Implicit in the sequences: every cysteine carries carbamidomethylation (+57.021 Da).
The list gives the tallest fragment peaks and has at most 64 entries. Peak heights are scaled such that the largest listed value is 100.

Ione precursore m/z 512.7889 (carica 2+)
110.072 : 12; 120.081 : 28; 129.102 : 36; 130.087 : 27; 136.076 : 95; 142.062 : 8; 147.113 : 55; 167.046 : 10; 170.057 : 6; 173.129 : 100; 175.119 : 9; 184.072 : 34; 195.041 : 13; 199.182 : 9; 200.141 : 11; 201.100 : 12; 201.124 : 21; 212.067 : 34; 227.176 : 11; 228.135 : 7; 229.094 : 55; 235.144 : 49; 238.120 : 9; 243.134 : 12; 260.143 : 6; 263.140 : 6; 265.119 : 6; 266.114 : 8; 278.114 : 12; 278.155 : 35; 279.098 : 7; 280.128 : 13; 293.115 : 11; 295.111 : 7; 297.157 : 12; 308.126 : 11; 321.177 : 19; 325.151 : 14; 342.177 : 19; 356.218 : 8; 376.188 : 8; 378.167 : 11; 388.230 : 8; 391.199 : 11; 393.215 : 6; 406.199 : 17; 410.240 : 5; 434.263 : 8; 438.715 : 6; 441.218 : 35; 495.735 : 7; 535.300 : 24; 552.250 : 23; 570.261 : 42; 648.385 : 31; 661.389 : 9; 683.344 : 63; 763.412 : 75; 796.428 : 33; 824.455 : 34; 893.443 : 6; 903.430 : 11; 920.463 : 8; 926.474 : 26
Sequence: SIYNLISSK
ID confidence: 99%
Other candidates: none
Modified residues: none; Theoretical neutral mass: 1023.5601 Da; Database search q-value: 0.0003; Measured neutral mass: 1023.563 Da; Stretches of unproven order: S1-I2, N4-L5
Peak annotations: 129.102 (y1-H2O), 130.087 (y1-NH3), 136.076 (imm. Y), 147.113 (y1), 173.129 (a2), 201.124 (b2), 321.177 (y3), 391.199 (int(IYN)), 434.263 (y4), 661.389 (y6), 824.455 (y7)
Likely co-fragmented peptide: NNIIEYMK, charge 2, m/z 512.76; its peaks: 229.094 (b2), 278.155 (y2), 342.177 (b3), 441.218 (y3), 570.261 (y4), 683.344 (y5), 796.428 (y6)

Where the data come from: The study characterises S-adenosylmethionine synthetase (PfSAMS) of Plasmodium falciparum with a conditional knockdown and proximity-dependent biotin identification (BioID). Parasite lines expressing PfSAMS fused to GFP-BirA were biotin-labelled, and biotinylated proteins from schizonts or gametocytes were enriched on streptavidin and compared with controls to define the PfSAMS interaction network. Recorded for this sample: organism: Plasmodium falciparum; strain: NF54; extract: streptavidin pull-down of biotinylated proteins; method: nanoLC-MS/MS Orbitrap Exploris 480 DDA positive mode. Cleavage enzyme: trypsin. Ion dissociation was performed by HCD.